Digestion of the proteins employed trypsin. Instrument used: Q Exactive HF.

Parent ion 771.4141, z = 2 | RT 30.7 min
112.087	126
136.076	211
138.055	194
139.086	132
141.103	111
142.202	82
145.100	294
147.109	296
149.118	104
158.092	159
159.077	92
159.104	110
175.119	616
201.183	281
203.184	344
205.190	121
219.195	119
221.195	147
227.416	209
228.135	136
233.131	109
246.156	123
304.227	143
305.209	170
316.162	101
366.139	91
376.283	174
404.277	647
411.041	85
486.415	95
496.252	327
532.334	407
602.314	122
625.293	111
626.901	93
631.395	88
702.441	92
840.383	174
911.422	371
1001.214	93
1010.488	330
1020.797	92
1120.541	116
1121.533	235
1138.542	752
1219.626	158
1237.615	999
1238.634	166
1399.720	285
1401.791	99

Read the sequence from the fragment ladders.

Precursor (2+) at m/z 771.4141: neutral mass 1540.814 Da.

Beginning at water plus a proton (19.018), read the y ions from the C-terminus:
y1 175.119: +156.101 = R
y2 246.156: +71.037 = A
y4 496.252: +250.096 = tentatively S + Y, order unknown
y5 625.293: +129.041 = E
y7 840.383: +215.090 = tentatively N + T, or Q + S, order unknown
y8 911.422: +71.039 = A
y9 1010.488: +99.066 = V
y10 1138.542: +128.054 = Q
Remainder from the last y ion to MH+: 403.28 = V with the terminal +304.21

b series, read from the N-terminus, beginning at a proton (1.007):
b1 404.277: +403.270 = V with the terminal +304.21
b2 532.334: +128.057 = Q
b4 702.441: +170.107 = tentatively A + V, or G + L/I, order unknown

That gives [iTRAQ8plex]-VQVA[215.090]E[250.096]AR; these steps do not settle the rest.

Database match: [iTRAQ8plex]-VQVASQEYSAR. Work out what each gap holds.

SQ accounts for the 215.090 gap (calc. 215.091).
YS accounts for the 250.096 gap (calc. 250.095).
Whole peptide: calculated 1540.815 Da, measured 1540.814.

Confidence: almost certain
Ion assignments: {"112.087": "imm. R-NH3", "136.076": "imm. Y", "158.092": "y1-NH3", "159.077": "int. AS", "175.119": "y1", "228.135": "int. QV", "246.156": "y2", "305.209": "whole tag", "316.162": "y3-NH3", "376.283": "a1", "404.277": "b1", "496.252": "y4", "532.334": "b2", "625.293": "y5", "702.441": "b4", "840.383": "y7", "911.422": "y8", "1010.488": "y9", "1120.541": "y10-H2O", "1121.533": "y10-NH3", "1138.542": "y10"}